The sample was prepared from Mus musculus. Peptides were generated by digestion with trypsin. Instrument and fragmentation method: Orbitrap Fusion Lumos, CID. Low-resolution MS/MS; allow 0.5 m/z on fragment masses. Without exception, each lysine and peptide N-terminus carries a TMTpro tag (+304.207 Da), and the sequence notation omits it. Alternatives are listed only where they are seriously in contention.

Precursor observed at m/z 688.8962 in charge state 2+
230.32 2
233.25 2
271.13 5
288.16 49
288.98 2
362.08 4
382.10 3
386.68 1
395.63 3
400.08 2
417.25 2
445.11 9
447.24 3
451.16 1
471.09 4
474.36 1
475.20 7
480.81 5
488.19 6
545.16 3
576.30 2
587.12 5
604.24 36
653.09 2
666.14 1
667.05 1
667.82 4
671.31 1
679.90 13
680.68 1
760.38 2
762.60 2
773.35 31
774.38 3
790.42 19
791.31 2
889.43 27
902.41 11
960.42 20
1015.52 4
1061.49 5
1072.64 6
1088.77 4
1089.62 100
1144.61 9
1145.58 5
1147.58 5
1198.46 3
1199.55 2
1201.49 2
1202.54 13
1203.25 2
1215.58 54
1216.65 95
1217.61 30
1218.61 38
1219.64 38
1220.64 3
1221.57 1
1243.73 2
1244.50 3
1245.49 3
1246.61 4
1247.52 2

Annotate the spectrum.
288.16 y2; 417.25 y3; 488.19 y4; 773.35 y6; 902.41 y7; 1015.52 y8; 362.08 b1; 475.20 b2; 604.24 b3; 790.42 b4; 889.43 b5; 960.42 b6; 1089.62 b7; 1202.54 b8; 271.13 y2-NH3; 471.09 y4-NH3; 447.24 a2; 576.30 a3; 1061.49 a7; 679.90 parent-H2O++; 774.38 y6 isotope; 791.31 b4 isotope

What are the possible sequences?
1) GLEWVAEIR: confident

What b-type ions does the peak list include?
b1, b2, b3, b4, b5, b6, b7 and b8.

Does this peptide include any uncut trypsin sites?
None were missed.